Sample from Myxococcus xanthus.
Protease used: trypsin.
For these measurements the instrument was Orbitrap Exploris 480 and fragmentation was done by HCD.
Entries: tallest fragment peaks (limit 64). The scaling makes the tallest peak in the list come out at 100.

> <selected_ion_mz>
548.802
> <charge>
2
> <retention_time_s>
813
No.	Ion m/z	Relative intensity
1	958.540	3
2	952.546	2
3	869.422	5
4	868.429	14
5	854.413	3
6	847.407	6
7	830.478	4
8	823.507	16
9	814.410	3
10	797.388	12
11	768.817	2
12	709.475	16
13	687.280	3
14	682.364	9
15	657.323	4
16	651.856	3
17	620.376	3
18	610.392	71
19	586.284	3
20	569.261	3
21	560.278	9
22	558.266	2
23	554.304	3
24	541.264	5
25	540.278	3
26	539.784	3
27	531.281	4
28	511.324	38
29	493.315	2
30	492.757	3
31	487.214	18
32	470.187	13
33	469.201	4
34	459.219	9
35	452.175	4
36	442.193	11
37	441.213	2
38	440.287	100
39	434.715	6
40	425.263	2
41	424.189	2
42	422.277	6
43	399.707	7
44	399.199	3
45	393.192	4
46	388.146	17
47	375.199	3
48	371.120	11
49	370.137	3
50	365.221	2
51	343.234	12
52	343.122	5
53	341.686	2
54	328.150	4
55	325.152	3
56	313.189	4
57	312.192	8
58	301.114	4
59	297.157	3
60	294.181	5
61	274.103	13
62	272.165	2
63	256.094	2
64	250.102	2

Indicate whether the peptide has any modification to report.
No, nothing to report.

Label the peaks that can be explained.
343.234 [y3 +PVK], 440.287 [y4 +P], 511.324 [y5 +A], 610.392 [y6 +V], 823.507 [y8 +NV], 952.546 [y9 +E], 274.103 [b3 +SGE], 388.146 [b4 +N], 487.214 [b5 +V], 586.284 [b6 +V], 657.323 [b7 +A], 422.277 [y4-H2O], 256.094 [b3-H2O], 370.137 [b4-H2O], 371.120 [b4-NH3], 469.201 [b5-H2O], 470.187 [b5-NH3], 569.261 [b6-NH3], 459.219 [a5], 294.181 [internal PPV], 301.114 [internal GEN], 313.189 [internal NVV], 365.221 [internal VAPP]

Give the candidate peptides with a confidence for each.
1. SGENVVAPPVK (0.99)

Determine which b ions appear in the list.
b3, b4, b5, b6 and b7.

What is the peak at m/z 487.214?
m/z 487.214 is identified as b5, representing the first 5 residues (SGENV), charge 1+.

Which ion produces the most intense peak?
That peak, m/z 440.287, is y4: the last 4 residues (PPVK), charge 1+.

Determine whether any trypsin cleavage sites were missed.
Missed cleavages: none.